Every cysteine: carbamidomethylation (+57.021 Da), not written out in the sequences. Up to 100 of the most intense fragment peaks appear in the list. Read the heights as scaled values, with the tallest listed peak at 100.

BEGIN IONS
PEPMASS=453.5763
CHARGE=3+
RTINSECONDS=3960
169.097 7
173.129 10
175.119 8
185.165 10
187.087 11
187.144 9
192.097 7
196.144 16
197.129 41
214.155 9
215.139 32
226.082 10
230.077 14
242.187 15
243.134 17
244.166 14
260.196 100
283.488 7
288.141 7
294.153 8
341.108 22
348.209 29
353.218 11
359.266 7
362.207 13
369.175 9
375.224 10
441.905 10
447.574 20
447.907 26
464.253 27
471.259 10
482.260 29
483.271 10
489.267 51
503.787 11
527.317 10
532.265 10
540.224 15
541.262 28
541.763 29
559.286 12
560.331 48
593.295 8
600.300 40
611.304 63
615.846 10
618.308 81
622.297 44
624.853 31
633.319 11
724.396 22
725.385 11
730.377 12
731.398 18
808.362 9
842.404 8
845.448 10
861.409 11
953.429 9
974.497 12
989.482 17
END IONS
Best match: QIKEELENDLK
Confidence: 99%
PTMs: none
Chemical formula: C58H99N15O22
Monoisotopic mass: 1357.7089 Da
Error: -1.4 ppm
Share of listed intensity explained: 54%
Bonds covered: 7 of 10
Taxon: Aquifex aeolicus
Assigned peaks: 214.155 = a2+ | 215.139 = internal EL-CO | 230.077 = internal ND | 242.187 = y2-H2O+ | 243.134 = internal EL | 260.196 = y2+ | 353.218 = b3-NH3+ | 362.207 = b6-H2O++ | 375.224 = y3+ | 447.574 = precursor-H2O+++ | 447.907 = precursor-NH3+++ | 471.259 = y4-H2O+ | 482.260 = b4-NH3+ | 489.267 = y4+ | 541.262 = b9-H2O++ | 541.763 = b9-NH3++ | 559.286 = y9++ | 600.300 = y5-H2O+ | 611.304 = b5-NH3+ | 618.308 = y5+ | 724.396 = b6-NH3+ | 731.398 = y6+ | 989.482 = y8+

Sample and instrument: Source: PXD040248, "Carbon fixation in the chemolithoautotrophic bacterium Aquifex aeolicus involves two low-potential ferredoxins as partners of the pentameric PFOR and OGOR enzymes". Source species: Aquifex aeolicus. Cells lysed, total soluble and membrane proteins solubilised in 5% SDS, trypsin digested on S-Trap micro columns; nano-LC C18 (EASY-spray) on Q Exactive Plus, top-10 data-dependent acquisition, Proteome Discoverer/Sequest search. Sample details: strain: VF5; material: cells; medium: SME mineral medium with H2/CO2 and thiosulfate; time: late exponential phase; extract: soluble fraction. The protease here was trypsin. The spectra were recorded with HCD fragmentation.